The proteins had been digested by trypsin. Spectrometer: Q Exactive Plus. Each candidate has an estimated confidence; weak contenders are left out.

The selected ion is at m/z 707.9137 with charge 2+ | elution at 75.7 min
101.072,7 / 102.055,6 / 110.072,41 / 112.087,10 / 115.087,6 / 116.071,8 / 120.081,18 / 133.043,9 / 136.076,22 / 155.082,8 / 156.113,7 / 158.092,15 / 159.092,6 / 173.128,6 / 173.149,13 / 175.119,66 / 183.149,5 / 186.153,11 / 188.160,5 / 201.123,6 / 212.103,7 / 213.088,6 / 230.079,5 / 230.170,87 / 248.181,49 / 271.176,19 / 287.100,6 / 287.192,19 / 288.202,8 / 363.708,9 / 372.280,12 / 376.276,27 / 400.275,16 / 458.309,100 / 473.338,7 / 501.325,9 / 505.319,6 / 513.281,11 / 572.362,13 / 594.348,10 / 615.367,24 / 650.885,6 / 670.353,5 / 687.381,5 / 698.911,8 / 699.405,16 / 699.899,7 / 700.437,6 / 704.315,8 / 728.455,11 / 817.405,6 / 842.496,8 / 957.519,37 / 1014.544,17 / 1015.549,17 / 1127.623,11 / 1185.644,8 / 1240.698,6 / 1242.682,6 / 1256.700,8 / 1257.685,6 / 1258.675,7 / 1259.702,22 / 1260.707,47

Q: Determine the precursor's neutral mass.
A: Multiplying (m/z − 1.00728) by 2 gives a neutral mass of 1413.813 Da.

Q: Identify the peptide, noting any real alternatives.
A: [TMT6plex]-GLTNINDGLLR (confidence 99%)

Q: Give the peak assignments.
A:
- 458.309: y4
- 230.170: intact tag
- 175.119: y1
- 957.519: b7
- 615.367: b4
- 287.192: b1
- 271.176: y2-NH3
- 1015.549: y9
- 1014.544: b8
- 400.275: b2
- 699.405: prec-NH3^2
- 158.092: y1-NH3
- 372.280: a2
- 1127.623: b9
- 728.455: b5
- 112.087: immonium R-NH3
- 501.325: b3
- 288.202: y2
- 698.911: prec-H2O^2
- 842.496: b6
- 1240.698: b10
- 287.100: internal NDG
- 687.381: y6
- 230.079: internal ND
- 670.353: y6-NH3

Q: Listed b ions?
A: b1, b2, b3, b4, b5, b6, b7, b8, b9 and b10.

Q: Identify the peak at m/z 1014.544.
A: Peak m/z 1014.544 -> b8: the first 8 residues (GLTNINDG), charge 1+.